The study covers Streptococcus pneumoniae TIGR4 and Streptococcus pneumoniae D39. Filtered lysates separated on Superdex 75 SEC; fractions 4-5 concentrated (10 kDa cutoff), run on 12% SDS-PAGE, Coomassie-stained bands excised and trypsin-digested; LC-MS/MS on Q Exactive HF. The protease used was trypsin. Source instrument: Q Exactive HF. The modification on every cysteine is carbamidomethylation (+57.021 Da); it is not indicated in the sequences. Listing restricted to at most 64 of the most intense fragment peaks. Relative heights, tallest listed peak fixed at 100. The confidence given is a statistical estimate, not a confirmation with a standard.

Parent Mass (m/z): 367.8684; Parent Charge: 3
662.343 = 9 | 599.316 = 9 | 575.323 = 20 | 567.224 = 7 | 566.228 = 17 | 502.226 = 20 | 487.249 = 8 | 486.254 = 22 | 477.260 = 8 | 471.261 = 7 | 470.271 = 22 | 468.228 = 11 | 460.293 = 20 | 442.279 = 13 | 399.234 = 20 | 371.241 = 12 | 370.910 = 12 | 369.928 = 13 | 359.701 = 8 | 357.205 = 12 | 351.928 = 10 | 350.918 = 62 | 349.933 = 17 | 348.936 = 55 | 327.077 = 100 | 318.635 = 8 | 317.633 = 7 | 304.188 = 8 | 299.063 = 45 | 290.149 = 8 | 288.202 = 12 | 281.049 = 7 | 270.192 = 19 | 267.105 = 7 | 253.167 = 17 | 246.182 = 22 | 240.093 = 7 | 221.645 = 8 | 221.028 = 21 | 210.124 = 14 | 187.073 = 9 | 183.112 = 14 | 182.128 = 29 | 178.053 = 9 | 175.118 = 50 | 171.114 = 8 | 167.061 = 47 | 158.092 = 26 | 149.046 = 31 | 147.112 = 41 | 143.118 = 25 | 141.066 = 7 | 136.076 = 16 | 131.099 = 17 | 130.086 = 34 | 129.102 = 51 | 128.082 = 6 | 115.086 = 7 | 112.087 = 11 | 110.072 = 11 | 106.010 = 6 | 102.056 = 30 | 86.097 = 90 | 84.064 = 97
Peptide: IREAEQEVK, 99%
Mods: none | Formula: C46H80N14O17 | Monoisotopic mass: 1100.5826 Da | Mass error: +0.7 ppm | Matched intensity: 30% | Cleavages seen: 6 of 8 | Protein: Ribonuclease Y (rny, Q04J36) | Order not fixed by the main ion series: I1-R2, Q6-E7
Fragment annotation:
* 86.097 = L/I immonium
* 102.056 = E immonium
* 112.087 = R-NH3 immonium
* 129.102 = y1-H2O
* 130.086 = y1-NH3
* 147.112 = y1
* 246.182 = y2
* 253.167 = b2-NH3
* 270.192 = b2
* 371.241 = a3
* 399.234 = b3
* 442.279 = a4
* 470.271 = b4
* 486.254 = y4-NH3
* 599.316 = b5